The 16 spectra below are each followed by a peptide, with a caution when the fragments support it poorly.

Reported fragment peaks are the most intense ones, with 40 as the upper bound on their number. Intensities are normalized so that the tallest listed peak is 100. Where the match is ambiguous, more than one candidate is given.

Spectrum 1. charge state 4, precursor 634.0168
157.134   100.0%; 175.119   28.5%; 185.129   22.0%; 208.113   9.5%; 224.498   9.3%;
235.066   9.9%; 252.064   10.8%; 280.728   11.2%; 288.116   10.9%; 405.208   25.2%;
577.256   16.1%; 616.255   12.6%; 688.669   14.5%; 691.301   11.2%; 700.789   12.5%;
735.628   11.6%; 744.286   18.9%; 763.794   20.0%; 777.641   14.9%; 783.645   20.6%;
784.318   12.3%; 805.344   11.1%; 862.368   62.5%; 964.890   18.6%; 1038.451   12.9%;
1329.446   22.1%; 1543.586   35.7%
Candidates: {"ALSGSGNSGSANVSNSDKGGGNGDTER with a calcium ion in place of two protons (+37.947 Da); the site is not settled": "toss-up"}
Identified fragments:
157.134: a2
175.119: y1
185.129: b2
405.208: y3
577.256: y5
616.255: y26++++
691.301: y6
735.628: y23+++
783.645: y25+++
805.344: y8
862.368: y9
964.890: y20-H2O++
1543.586: b17

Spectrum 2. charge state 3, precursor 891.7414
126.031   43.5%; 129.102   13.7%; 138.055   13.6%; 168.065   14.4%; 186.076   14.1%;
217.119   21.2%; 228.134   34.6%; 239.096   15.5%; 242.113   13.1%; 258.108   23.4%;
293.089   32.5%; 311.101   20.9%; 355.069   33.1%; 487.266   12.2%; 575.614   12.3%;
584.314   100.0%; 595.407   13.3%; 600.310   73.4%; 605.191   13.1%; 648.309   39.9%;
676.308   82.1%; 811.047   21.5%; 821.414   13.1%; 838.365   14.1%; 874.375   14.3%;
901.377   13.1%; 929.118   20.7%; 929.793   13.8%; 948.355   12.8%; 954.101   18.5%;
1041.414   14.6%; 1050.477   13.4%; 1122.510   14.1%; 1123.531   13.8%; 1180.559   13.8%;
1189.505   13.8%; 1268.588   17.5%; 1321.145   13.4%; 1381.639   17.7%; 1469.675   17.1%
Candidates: {"LNNSGSSDGTASLSNSNSSATSFHTTK selected as M+1": "toss-up"}
Identified fragments:
129.102: y1-H2O
228.134: b2
821.414: y7
1050.477: y21++
1122.510: y23++
1180.559: y11
1381.639: y13

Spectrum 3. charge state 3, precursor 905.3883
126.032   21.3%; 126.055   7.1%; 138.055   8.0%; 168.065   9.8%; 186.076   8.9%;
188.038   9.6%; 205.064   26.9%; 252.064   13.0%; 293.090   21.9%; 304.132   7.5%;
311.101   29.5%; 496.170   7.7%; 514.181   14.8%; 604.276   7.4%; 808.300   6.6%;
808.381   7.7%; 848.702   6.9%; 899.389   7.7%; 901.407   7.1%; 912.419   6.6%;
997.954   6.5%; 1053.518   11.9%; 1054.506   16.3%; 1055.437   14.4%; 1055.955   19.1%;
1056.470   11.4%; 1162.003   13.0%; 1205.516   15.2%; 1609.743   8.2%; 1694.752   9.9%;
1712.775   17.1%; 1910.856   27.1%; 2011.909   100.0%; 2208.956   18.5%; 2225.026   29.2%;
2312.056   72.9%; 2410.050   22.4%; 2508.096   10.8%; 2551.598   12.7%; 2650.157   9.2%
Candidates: {"GM[+15.9949]VSNVTSS[+79.9663]QLSEEDGRPEHGSASR selected as M+1": "toss-up", "GM[+15.9949]VSNVTSSQLS[+79.9663]EEDGRPEHGSASR selected as M+1": "long shot"}
Identified fragments (first sequence):
205.064: b2
304.132: b3
604.276: b6
912.419: y17-H3PO4++
1053.518: y10
1055.437: y19++
1162.003: y21++
1205.516: y22++
1910.856: y18-H3PO4
2011.909: y19-H3PO4
2208.956: y20
2225.026: y21-H3PO4
2312.056: y22-H3PO4

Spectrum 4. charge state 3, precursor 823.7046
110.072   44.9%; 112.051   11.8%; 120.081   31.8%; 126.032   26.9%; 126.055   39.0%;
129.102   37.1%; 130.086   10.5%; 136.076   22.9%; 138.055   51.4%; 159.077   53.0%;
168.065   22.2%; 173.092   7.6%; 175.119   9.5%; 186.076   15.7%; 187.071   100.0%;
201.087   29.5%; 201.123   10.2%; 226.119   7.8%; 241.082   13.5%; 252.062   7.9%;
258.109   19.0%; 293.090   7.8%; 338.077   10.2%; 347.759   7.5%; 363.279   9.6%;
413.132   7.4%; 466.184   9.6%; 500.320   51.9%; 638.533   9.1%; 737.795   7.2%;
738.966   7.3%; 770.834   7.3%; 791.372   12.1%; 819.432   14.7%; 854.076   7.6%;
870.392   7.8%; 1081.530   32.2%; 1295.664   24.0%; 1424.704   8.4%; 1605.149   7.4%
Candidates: {"DAAEEEDGEVETIFDTMSPQKK": "very likely"}
Explained intensity: 52% | Termini: one end was not made by the enzyme | Order taken from the database: D1-A2, E4-V10, T12-I13, F14-D15, T16-S18, P19-K22
Identified fragments:
120.081: immonium F
129.102: y1-H2O
130.086: y1-NH3
159.077: a2
173.092: internal AE-CO
187.071: b2
201.087: internal AE
226.119: internal PQ
258.109: b3
500.320: y4
819.432: y7
1081.530: y9
1295.664: y11
1424.704: y12

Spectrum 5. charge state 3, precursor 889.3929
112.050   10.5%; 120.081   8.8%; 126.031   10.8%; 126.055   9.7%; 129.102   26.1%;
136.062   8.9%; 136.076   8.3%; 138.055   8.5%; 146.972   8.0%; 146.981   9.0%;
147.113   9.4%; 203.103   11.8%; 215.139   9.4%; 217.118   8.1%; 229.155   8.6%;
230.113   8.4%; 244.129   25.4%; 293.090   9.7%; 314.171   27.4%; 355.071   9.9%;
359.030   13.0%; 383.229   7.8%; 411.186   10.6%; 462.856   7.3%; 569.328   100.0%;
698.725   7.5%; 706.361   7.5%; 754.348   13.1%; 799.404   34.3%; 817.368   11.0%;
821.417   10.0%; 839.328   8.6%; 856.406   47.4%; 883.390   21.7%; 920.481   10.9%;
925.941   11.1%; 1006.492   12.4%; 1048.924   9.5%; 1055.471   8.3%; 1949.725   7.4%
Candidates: {"SPDQQS[+79.9663]SDESIASSFVVHDPPVEK selected as M+1": "long shot", "SPDQQSS[+79.9663]DESIASSFVVHDPPVEK selected as M+1": "long shot", "SPDQQSSDES[+79.9663]IASSFVVHDPPVEK selected as M+1": "long shot", "SPDQQSSDESIASS[+79.9663]FVVHDPPVEK selected as M+1": "long shot"}
Identified fragments (first sequence):
120.081: immonium F
129.102: y1-H2O
147.113: y1
569.328: y5
706.361: y13++
821.417: y7
856.406: prec-H3PO4+++
883.390: prec-NH3+++
920.481: y8
1006.492: y19-H3PO4++
1048.924: b19++
1055.471: y19++

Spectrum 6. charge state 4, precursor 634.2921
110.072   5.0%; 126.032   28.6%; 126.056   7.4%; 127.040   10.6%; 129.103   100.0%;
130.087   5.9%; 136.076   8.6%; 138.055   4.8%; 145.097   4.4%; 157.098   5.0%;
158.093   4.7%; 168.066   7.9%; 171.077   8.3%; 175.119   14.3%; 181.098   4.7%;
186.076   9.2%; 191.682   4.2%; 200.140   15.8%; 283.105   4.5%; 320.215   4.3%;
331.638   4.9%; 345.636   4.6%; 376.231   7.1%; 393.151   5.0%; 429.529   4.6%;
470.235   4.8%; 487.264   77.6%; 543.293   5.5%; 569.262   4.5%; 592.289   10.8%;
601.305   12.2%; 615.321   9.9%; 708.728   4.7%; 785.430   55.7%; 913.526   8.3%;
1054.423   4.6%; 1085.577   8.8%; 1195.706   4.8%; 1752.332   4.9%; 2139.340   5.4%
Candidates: {"AKS[+79.9663]EGHMQTNAVN[+0.9840]GDKGLQPNTR": "very likely"}
Explained intensity: 45% | Order taken from the database: A1-K2, S3-H6, M7-N13, G14-D15, G17-L18, P20-T22
Identified fragments:
110.072: immonium H
158.093: y1-NH3
175.119: y1
200.140: b2
345.636: b6++
470.235: y4-NH3
487.264: y4
543.293: y10++
569.262: b11-H3PO4++
592.289: b6-H3PO4
615.321: y5
785.430: y7
913.526: y8
1085.577: y10

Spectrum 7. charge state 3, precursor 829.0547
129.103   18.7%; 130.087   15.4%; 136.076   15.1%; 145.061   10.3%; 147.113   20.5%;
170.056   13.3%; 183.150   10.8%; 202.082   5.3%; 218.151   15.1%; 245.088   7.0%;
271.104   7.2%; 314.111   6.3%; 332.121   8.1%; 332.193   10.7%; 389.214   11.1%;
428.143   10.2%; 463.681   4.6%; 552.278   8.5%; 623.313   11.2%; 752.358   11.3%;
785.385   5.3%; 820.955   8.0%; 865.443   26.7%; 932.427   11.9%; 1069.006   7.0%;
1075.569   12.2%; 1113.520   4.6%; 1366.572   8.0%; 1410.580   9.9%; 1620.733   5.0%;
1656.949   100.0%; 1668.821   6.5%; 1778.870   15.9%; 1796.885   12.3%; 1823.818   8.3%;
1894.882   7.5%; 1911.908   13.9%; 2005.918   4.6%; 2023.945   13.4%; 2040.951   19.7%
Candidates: {"SGGSLEDQVIQT[+79.9663]N[+0.9840]PILEAYGNAK": "toss-up", "SGGSLEDQ[+0.9840]VIQT[+79.9663]NPILEAYGNAK": "long shot", "SGGSLEDQVIQ[+0.9840]T[+79.9663]NPILEAYGNAK": "long shot"}
Identified fragments (first sequence):
129.103: y1-H2O
130.087: y1-NH3
136.076: immonium Y
145.061: b2
147.113: y1
202.082: b3
218.151: y2
271.104: b4-H2O
332.193: y3
389.214: y4
552.278: y5
623.313: y6
752.358: y7
865.443: y8
1075.569: y10
1410.580: b13

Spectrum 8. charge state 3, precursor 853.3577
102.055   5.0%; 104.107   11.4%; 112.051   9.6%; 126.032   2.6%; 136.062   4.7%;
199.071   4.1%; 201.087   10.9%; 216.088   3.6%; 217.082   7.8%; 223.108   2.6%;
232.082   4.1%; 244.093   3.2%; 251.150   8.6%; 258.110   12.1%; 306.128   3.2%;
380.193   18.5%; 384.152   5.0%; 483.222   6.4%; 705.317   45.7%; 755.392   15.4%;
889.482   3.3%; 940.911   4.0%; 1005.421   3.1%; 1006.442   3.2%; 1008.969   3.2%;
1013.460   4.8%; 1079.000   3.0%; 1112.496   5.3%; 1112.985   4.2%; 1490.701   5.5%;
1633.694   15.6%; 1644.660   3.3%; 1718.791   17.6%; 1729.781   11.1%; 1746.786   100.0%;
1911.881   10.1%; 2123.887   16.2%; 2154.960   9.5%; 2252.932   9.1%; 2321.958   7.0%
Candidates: {"LHEPEVIATGDDHLS[+79.9663]ADENESEA": "likely", "LHEPEVIAT[+79.9663]GDDHLSADENESEA": "long shot"}
From protein: Micro-fibrillar-associated protein 1 C-terminal domain-containing protein (A0A913YD40)
Identified fragments (first sequence):
102.055: immonium E
201.087: y2-H2O
251.150: b2
306.128: y3
380.193: b3
889.482: b8
940.911: b17++
1005.421: b18++
1013.460: b19-H3PO4++
1911.881: b18-H3PO4
2123.887: b19
2154.960: b20-H3PO4
2252.932: b20
2321.958: b21-H2O

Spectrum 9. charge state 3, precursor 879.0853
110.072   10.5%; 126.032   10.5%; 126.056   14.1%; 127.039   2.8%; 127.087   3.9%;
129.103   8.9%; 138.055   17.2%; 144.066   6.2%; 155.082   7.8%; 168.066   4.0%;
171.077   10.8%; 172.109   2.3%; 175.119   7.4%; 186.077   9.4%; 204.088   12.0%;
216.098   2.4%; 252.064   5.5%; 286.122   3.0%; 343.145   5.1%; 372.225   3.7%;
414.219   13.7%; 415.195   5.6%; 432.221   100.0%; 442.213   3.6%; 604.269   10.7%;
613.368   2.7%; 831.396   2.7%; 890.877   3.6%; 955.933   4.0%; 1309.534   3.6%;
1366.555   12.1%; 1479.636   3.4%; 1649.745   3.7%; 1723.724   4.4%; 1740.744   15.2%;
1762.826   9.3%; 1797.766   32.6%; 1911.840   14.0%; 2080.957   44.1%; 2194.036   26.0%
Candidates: {"GPMGVIGLIGP[+15.9949]P[+15.9949]GP[+15.9949]P[+15.9949]GRP[+15.9949]GEDGDP[+15.9949]GSR": "long shot"}
Identified fragments:
127.087: a2
155.082: b2
171.077: internal GP[+15.9949]
175.119: y1
286.122: b3
343.145: b4
414.219: a5
415.195: y4-NH3
432.221: y4
442.213: b5
604.269: y6
890.877: y18-NH3++
955.933: y19++
1723.724: y17-NH3
1740.744: y17
1797.766: y18
2080.957: y21
2194.036: y22

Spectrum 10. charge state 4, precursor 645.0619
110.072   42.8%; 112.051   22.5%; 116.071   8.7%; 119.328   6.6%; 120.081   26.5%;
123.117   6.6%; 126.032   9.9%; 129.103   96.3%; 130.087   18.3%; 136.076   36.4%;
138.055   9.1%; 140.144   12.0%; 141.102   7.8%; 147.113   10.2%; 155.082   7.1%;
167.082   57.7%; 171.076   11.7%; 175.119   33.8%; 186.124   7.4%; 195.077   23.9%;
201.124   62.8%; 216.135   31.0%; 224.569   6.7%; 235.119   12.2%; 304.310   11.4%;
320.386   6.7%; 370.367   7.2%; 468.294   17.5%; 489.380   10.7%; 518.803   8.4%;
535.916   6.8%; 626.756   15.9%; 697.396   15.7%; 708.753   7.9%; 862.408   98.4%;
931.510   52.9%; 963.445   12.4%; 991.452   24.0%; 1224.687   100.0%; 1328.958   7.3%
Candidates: {"FSRNELDEPS[+79.9663]PPPVPHQTPVPR selected as M+1": "very likely"}
Explained intensity: 44% | Order taken from the database: F1-D7, P9-P11, P12-V14, P15-H16, Q17-T18, V20-P21
Identified fragments:
110.072: immonium H
120.081: immonium F
175.119: y1
186.124: y3++
235.119: internal PH
468.294: y4
697.396: y6
862.408: b7
931.510: y8
991.452: b8
1224.687: y11

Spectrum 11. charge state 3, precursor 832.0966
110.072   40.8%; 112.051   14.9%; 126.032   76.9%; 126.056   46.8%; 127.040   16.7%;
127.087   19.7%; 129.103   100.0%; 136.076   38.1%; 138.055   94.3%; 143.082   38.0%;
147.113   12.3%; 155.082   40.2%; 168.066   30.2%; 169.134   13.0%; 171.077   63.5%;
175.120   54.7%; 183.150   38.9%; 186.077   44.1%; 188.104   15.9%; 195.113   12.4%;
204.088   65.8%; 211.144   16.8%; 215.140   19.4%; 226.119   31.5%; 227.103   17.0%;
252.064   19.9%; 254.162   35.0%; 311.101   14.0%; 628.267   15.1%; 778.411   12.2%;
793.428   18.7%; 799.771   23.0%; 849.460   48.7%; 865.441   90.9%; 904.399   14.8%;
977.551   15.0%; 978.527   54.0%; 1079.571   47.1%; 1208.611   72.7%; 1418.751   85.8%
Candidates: {"RPNS[+79.9663]IAIDKPIETLSSETTGKR selected as M+1": "very likely"}
Explained intensity: 34% | From protein: Protein kinase domain-containing protein (A0A913XTX4) | Residues: 18-39 | Order taken from the database: R1-P2, N3-K9, P10-I11, S16-K21
Identified fragments:
175.120: y1
254.162: b2
778.411: y7
849.460: b8-H3PO4
865.441: y8
977.551: b9-H3PO4
978.527: y9
1079.571: y10
1208.611: y11
1418.751: y13

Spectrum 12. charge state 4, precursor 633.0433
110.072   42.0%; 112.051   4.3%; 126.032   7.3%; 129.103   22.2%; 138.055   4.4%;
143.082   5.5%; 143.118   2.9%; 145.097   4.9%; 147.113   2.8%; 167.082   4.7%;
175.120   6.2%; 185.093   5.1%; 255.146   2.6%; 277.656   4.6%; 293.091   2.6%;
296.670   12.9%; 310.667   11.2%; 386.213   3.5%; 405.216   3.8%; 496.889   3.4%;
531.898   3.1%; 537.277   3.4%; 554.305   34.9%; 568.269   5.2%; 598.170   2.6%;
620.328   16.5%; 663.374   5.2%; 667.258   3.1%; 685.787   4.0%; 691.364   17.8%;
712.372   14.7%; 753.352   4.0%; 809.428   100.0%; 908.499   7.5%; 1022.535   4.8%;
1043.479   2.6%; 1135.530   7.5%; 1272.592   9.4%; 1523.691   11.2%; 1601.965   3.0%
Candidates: {"TQRPHAPS[+79.9663]YN[+0.9840]HHNVPSAPNAPR": "very likely"}
Explained intensity: 78% | Order taken from the database: T1-R3, P4-H5, P7-H11, S16-A17, P18-P21
Identified fragments:
110.072: immonium H
167.082: internal PS-H2O
175.120: y1
185.093: internal PS
255.146: y2-NH3
277.656: y5++
310.667: b5++
386.213: b3
405.216: y8++
537.277: y5-NH3
554.305: y5
568.269: b10-H3PO4++
620.328: b5
663.374: a6
685.787: b11++
691.364: b6
712.372: y7
809.428: y8
908.499: y9
1022.535: y10
1135.530: b10-H3PO4
1272.592: b11-H3PO4
1523.691: b13-H3PO4

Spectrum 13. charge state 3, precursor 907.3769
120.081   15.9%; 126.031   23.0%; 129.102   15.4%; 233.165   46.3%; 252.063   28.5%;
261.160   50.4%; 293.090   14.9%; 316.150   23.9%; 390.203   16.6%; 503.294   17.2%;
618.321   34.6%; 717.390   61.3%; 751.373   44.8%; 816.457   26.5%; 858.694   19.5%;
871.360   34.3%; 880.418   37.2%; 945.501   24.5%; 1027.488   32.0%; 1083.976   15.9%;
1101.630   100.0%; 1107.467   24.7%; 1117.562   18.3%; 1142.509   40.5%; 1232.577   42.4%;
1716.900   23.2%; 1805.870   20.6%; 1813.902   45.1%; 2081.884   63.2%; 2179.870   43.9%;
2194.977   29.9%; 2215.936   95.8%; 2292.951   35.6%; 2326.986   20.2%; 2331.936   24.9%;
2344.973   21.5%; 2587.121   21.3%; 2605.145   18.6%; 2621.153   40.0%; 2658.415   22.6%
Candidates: {"KES[+79.9663]Q[+0.9840]PKEFEDDYDFESANANFK selected as M+1": "long shot", "KES[+79.9663]QPKEFEDDYDFESANANFK selected as M+2": "long shot", "KESQPKEFEDDY[+79.9663]DFESANANFK selected as M+2": "long shot"}
Identified fragments (first sequence):
120.081: immonium F
129.102: y1-H2O
751.373: y7
871.360: b14-H3PO4++
880.418: y8
1027.488: y9
1107.467: b19-H3PO4++
1142.509: y10

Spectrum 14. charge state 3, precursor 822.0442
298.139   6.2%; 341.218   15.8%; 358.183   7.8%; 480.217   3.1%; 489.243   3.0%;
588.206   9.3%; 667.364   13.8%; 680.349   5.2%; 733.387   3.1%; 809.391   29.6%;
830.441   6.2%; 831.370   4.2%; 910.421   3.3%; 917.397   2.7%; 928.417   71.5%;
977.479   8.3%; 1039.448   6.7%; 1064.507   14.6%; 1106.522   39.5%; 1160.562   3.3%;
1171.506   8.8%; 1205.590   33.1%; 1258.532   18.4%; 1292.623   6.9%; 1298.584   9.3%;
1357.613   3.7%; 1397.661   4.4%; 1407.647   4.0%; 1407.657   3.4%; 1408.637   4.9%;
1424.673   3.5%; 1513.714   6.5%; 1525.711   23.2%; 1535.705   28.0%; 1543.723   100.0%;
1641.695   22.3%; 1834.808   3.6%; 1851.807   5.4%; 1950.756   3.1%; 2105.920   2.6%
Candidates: {"SNRPPQEPAEVSDQPPS[+79.9663]PEPPK selected as M+1": "near certain"}
Explained intensity: 59% | From protein: cAMP-dependent protein kinase type II regulatory subunit (A0A913XKQ2) | Residues: 23-44 | Order taken from the database: S1-R3, P4-Q6, P8-A9, P16-E19, P20-K22
Identified fragments:
298.139: internal EPA
341.218: y3
358.183: b3
489.243: b9++
588.206: internal PPS[+79.9663]PE
680.349: b6
733.387: y7-H3PO4
809.391: b7
830.441: y8-H3PO4
831.370: y7
928.417: y8
977.479: b9
1039.448: y9-NH3
1106.522: b10
1160.562: y11-H3PO4
1171.506: y10
1205.590: b11
1258.532: y11
1292.623: b12
1357.613: y12
1407.647: b13
1535.705: b14
2105.920: y19

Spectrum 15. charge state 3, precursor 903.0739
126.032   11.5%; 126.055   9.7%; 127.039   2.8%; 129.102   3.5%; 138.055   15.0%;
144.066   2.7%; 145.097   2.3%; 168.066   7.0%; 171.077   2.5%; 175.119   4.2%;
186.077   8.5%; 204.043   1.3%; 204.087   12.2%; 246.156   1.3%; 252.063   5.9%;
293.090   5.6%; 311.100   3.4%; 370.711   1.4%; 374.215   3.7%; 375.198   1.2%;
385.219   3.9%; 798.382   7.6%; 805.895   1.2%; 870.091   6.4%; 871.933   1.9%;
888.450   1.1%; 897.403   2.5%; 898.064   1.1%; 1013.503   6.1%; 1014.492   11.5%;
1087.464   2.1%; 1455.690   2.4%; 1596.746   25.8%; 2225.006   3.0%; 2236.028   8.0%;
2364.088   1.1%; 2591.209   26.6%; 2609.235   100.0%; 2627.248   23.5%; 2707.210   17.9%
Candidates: {"RLDEEN[+0.9840]SQNVNRAS[+79.9663]PGPVSSDQAR": "long shot", "RLDEENSQN[+0.9840]VNRAS[+79.9663]PGPVSSDQAR": "long shot", "RLDEENSQ[+0.9840]NVNRAS[+79.9663]PGPVSSDQAR": "long shot", "RLDEENSQNVNRAS[+79.9663]PGPVSSDQ[+0.9840]AR": "long shot"}
From protein: PDZ domain-containing protein (A0A913YDQ7) | Residues: 2003-2026
Identified fragments (first sequence):
175.119: y1
246.156: y2
374.215: y3
385.219: b3
897.403: prec-NH3+++
1013.503: y10
1087.464: b9
1596.746: b14-H3PO4
2225.006: y21-H3PO4
2236.028: b21-H3PO4
2364.088: b22-H3PO4
2707.210: prec

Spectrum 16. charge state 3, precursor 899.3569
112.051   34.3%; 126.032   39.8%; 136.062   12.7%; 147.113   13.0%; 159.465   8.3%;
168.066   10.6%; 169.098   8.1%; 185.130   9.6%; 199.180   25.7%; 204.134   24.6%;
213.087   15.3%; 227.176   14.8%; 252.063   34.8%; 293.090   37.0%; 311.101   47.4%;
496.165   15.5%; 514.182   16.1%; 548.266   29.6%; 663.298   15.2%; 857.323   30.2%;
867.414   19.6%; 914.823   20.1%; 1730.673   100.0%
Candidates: {"LLSQMFM[+15.9949]PDQNGS[+79.9663]DNEEDSQEGK selected as M+1": "toss-up", "LLSQM[+15.9949]FMPDQNGS[+79.9663]DNEEDSQEGK selected as M+1": "toss-up"}
From protein: RING-type E3 ubiquitin transferase (A0A913WPD2) | Residues: 407-429
Identified fragments (first sequence):
147.113: y1
199.180: a2
204.134: y2
213.087: internal PD
227.176: b2
548.266: y5
663.298: y6
867.414: b7
914.823: y16++
1730.673: y16-H3PO4

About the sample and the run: The sample was taken from Exaiptasia diaphana. The proteins had been digested by trypsin. The peak lists were processed by MaxQuant, which moves fragments of known charge to their 1+ m/z.